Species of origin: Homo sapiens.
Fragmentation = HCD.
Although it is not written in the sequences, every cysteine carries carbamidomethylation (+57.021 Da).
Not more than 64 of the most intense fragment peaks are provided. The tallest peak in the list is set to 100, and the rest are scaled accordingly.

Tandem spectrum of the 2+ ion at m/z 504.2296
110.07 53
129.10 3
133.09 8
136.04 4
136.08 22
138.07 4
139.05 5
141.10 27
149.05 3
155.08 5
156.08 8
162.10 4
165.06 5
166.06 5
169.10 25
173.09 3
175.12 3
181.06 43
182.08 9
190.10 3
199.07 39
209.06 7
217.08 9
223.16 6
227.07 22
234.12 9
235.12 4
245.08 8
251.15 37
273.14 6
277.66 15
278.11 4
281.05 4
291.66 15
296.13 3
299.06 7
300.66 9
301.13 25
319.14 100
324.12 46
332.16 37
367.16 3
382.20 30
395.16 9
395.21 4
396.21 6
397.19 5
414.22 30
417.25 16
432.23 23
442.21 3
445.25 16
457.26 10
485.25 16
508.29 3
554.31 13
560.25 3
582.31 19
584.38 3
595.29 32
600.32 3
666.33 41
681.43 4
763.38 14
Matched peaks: y1 +Y = 182.08; y2 +H = 319.14; y3 +L = 432.23; y4 +Y = 595.29; y5 +A = 666.33; y6 +P = 763.38; y6 2+ = 382.20; b2 +ED = 245.08; y2-H2O = 301.13; y3-H2O = 414.22; b2-H2O = 227.07; b3-H2O = 324.12; b4-H2O = 395.16; a2 = 217.08; PA-CO internal = 141.10; PA internal = 169.10; LH-CO internal = 223.16; LH internal = 251.15; PAY internal = 332.16; PAYL internal = 445.25; AYLH internal = 485.25; PAYLH internal = 582.31; immonium H = 110.07; immonium Y = 136.08
Likeliest peptide: EDPAYLHY
Probability correct: 0.99
Elemental formula: C47H62N10O15
Calculated mass: 1006.4396 Da
Precursor error: +5.0 ppm
Species: Homo sapiens
Precursor neutral mass: 1006.445 Da
Residues the ladder does not order: E1-D2